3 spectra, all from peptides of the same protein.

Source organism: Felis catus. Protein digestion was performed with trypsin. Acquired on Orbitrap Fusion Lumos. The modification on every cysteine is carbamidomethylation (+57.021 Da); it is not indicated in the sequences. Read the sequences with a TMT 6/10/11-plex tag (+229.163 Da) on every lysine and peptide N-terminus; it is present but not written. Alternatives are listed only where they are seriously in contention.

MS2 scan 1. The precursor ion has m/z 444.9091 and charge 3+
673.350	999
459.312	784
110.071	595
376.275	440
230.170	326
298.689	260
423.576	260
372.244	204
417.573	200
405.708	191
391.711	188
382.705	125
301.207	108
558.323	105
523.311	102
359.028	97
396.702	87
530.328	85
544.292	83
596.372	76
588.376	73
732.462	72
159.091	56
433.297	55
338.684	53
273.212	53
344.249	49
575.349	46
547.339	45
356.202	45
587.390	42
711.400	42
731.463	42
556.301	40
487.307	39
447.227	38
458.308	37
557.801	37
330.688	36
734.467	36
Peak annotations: [(376.275, "y1 +K"), (523.311, "y2 +M[Oxidation]"), (330.688, "y3²⁺ +H"), (301.207, "b1 +A"), (372.244, "b2 +A"), (558.323, "b3 +W"), (673.350, "b4 +D"), (405.708, "b5²⁺ +H"), (459.312, "y2-CH4SO"), (596.372, "y3-CH4SO"), (298.689, "y3-CH4SO²⁺"), (711.400, "y4-CH4SO"), (396.702, "b5-H2O²⁺"), (273.212, "a1"), (344.249, "a2"), (530.328, "a3"), (423.576, "prec-CH4SO³⁺"), (110.071, "imm H"), (159.091, "imm W"), (230.170, "tag ion")]
Peptide candidates:
1. AAWDHM[Oxidation]K (very strong)

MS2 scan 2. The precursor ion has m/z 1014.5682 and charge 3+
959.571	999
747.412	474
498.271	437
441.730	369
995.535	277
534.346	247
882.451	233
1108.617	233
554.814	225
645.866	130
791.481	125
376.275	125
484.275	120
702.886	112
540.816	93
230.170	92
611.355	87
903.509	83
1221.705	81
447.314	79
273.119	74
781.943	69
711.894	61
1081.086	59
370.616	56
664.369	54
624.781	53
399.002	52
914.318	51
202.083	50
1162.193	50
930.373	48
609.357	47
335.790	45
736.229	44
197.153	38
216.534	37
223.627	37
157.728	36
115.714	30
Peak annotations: [(376.275, "y1 +K"), (447.314, "y2 +A"), (534.346, "y3 +S"), (791.481, "y6 +SGI"), (959.571, "y8 +PA"), (609.357, "b3 +IHE"), (882.451, "b6 +TGD"), (441.730, "b6²⁺"), (995.535, "b7 +I"), (498.271, "b7²⁺"), (1108.617, "b8 +I"), (554.814, "b8²⁺"), (1221.705, "b9 +I"), (611.355, "b9²⁺"), (711.894, "b11²⁺ +SN"), (747.412, "b12²⁺ +A"), (645.866, "b10-H2O²⁺"), (702.886, "b11-H2O²⁺"), (202.083, "int. SN"), (273.119, "int. SNA"), (230.170, "tag ion")]
Peptide candidates:
1. IHETGDIIISNAYVDLVPASGISAK (very strong)

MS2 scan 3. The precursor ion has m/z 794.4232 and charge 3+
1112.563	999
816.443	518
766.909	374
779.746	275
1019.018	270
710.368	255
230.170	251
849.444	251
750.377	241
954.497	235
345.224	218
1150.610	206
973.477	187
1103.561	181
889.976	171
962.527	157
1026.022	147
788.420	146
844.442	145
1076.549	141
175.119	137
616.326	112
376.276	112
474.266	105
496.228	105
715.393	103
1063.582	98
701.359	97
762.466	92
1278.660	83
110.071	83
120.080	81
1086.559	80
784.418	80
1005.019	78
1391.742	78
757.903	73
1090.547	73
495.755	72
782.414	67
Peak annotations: [(175.119, "y1 +R"), (345.224, "y3 +IG"), (474.266, "y4 +E"), (750.377, "y6 +FE"), (849.444, "y7 +V"), (962.527, "y8 +L"), (1063.582, "y9 +T"), (1150.610, "y10 +S"), (1278.660, "y11 +Q"), (1391.742, "y12 +L"), (1026.022, "y18²⁺"), (495.755, "b7²⁺"), (616.326, "b9²⁺ +LQ"), (710.368, "b11²⁺ +ST"), (766.909, "b12²⁺ +L"), (816.443, "b13²⁺ +V"), (889.976, "b14²⁺ +F"), (954.497, "b15²⁺ +E"), (1019.018, "b16²⁺ +E"), (715.393, "b5-NH3"), (844.442, "b6-NH3"), (973.477, "b7-NH3"), (1086.559, "b8-NH3"), (701.359, "b11-H2O²⁺"), (757.903, "b12-H2O²⁺"), (788.420, "prec-H2O³⁺"), (120.080, "imm F"), (230.170, "tag ion")]
Peptide candidates:
1. TSSAREELQSTLVFEEIGR (very strong)

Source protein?
Hydroxysteroid 17-beta dehydrogenase 4 (HSD17B4, A0ABI7YI61).

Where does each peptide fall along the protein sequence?
AAWDHMK (162-168), IHETGDIIISNAYVDLVPASGISAK (619-643), TSSAREELQSTLVFEEIGR (644-662).

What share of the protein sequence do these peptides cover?
51 of 765 residues; coverage 7%.